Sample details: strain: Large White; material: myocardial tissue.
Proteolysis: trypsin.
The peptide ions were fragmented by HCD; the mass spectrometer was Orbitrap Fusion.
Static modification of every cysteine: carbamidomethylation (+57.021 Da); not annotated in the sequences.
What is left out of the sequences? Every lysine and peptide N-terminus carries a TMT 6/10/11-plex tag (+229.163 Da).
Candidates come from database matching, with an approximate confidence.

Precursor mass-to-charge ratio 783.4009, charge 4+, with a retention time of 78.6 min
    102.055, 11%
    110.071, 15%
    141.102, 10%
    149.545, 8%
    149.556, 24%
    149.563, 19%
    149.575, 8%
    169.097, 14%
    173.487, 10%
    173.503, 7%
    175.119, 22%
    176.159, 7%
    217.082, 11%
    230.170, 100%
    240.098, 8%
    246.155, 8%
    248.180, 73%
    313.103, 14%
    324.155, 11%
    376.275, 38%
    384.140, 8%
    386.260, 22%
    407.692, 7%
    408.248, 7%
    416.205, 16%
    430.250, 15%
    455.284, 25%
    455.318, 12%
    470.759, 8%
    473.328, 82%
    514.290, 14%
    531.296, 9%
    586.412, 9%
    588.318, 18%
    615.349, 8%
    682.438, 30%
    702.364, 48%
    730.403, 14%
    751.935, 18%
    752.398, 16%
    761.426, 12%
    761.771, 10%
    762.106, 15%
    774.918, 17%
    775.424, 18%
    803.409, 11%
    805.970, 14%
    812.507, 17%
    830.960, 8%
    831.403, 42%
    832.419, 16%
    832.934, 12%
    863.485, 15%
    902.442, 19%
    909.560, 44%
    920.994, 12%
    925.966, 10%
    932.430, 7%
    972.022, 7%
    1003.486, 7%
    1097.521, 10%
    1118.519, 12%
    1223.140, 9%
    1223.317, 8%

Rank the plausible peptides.
AETGNEATDATDDSCPKPPEIPK, probability 0.99

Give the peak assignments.
| m/z | ion |
|---|---|
| 230.170 | intact tag |
| 473.328 | y2 |
| 702.364 | b5 |
| 909.560 | y6 |
| 831.403 | b6 |
| 376.275 | y1 |
| 682.438 | y8 2+ |
| 455.284 | y6 2+ |
| 902.442 | b7 |
| 588.318 | b4 |
| 812.507 | y5 |
| 430.250 | b2 |
| 863.485 | y11 2+ |
| 805.970 | y10 2+ |
| 455.318 | y2-H2O |
| 920.994 | y12 2+ |
| 1118.519 | b9 |
| 803.409 | a6 |
| 102.055 | immonium E |
| 324.155 | int. PPE |
| 531.296 | b3 |
| 586.412 | y3 |
| 615.349 | int. CPK |
| 1003.486 | b8 |

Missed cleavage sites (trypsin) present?
The peptide contains none.